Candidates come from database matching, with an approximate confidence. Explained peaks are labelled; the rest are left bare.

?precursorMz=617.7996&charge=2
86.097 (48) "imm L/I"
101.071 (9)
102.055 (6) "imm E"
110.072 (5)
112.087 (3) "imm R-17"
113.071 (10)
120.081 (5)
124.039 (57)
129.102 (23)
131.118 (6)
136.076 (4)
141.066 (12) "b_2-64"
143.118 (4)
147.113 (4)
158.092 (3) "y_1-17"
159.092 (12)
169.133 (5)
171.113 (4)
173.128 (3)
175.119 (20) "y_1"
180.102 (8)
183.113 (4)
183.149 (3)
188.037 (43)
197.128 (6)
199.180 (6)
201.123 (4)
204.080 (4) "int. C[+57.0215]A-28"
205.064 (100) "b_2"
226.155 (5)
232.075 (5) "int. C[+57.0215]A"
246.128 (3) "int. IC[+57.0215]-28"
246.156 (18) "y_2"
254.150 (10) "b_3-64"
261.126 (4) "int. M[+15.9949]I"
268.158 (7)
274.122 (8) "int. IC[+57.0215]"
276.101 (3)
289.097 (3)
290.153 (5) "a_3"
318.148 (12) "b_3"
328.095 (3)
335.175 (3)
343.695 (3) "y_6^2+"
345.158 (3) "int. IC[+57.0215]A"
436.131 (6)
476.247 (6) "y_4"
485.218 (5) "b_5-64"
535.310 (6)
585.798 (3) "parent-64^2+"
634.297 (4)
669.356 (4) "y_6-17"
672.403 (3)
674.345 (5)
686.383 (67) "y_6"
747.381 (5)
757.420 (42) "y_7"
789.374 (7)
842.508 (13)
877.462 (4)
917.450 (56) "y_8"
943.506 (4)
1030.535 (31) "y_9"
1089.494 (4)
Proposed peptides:
1. GM[+15.9949]IC[+57.0215]APITEAR: 0.99
Theoretical neutral mass: 1233.5846 Da | Precursor error: +0.1 ppm | Explained intensity: 61% | Bonds covered: 7 of 10 | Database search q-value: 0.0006 | From protein: Riboflavin biosynthesis protein RibBA (ribBA, A3DBL8) | Position in protein: 54-64 | Species: Acetivibrio thermocellus | Order taken from the database: G1-M2, P6-I7, T8-E9

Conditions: Sample details: organism: SEM1b microbial consortium (Ruminiclostridium thermocellum, Coprothermobacter proteolyticus, Methanothermobacter thermautotrophicus and others); material: cells from culture; medium: spruce cellulose medium; time: 23 h. enzyme=trypsin. Precursors were fragmented using HCD; instrument: Q Exactive.